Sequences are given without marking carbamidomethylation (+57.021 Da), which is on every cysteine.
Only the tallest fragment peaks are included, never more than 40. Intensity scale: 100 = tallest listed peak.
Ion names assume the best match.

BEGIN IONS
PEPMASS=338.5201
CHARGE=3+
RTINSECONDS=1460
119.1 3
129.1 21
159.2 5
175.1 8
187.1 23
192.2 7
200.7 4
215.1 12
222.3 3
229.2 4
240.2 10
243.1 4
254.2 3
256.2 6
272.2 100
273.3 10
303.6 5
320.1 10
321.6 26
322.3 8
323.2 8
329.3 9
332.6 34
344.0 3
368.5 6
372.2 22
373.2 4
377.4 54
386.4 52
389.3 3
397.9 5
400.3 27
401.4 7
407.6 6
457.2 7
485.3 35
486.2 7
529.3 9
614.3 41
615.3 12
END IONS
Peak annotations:
ion	m/z
y1 +R	175.1
y2 +P	272.2
y3 +K	400.3
y3^2+	200.7
y4 +E	529.3
y5^2+ +I	321.6
y5^3+	215.1
y6^2+ +E[-18.0106]	377.4
b3 +M[+15.9949]IE[-18.0106]	372.2
b4 +I	485.3
b5 +E	614.3
y2-18	254.2
parent-18^3+	332.6
b3 iso1	373.2
y3 iso1	401.4
b4 iso1	486.2
b5 iso1	615.3
Peptide call: M[+15.9949]IE[-18.0106]IEKPR (fairly high)
Modifications: oxidation on M1 and dehydration on E3; Calculated mass: 1012.5376 Da; Bonds covered: 6 of 7; Source protein: DNA-directed RNA polymerase subunit alpha (rpoA, A6QJ66); Position in protein: 1-8

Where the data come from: The sample analysed here came from Staphylococcus aureus subsp. aureus str. Newman. The sample: strain: Newman; material: cells; medium: chemically defined medium without methionine; treatment: methionine addition after methionine deprivation; dose: 10 mM methionine; time: 60 min after methionine addition; method: Orbitrap Elite, label-free. Digestion of the proteins employed trypsin. Method used for fragmentation: CID. Fragment masses are of low resolution, good to about 0.5 m/z.